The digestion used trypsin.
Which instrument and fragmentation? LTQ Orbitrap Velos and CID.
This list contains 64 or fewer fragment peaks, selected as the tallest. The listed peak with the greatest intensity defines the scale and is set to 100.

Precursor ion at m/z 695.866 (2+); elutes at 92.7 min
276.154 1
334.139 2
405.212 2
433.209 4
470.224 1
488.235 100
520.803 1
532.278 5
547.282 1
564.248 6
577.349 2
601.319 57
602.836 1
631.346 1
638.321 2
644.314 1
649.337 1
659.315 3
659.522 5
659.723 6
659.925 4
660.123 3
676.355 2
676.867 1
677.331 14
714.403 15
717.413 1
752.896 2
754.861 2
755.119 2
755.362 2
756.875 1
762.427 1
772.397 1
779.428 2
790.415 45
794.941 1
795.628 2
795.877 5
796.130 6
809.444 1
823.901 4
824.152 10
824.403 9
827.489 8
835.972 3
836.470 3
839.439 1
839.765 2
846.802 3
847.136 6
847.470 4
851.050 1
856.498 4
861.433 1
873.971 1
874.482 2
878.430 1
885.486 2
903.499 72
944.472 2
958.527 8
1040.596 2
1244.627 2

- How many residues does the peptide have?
  12 amino acid residues.

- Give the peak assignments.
  m/z 276.15: y2 +EK
m/z 488.24: y4 +PD
m/z 601.32: y5 +L
m/z 714.40: y6 +L
m/z 827.49: y7 +I
m/z 958.53: y8 +M
m/z 602.84: y10 2+ +FV
m/z 334.14: b3 +ADF
m/z 433.21: b4 +V
m/z 564.25: b5 +M
m/z 677.33: b6 +I
m/z 790.42: b7 +L
m/z 903.50: b8 +L
m/z 1244.63: b11 +PDE
m/z 470.22: y4-H2O
m/z 659.32: b6-H2O
m/z 885.49: b8-H2O
m/z 405.21: a4
m/z 649.34: a6
m/z 762.43: a7

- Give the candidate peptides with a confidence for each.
  ADFVMILLPDEK
Estimated probability: 0.99

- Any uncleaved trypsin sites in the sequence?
  Zero.

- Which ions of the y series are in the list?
  y2, y4, y5, y6, y7, y8 and y10.

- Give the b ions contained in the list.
  b3, b4, b5, b6, b7, b8 and b11.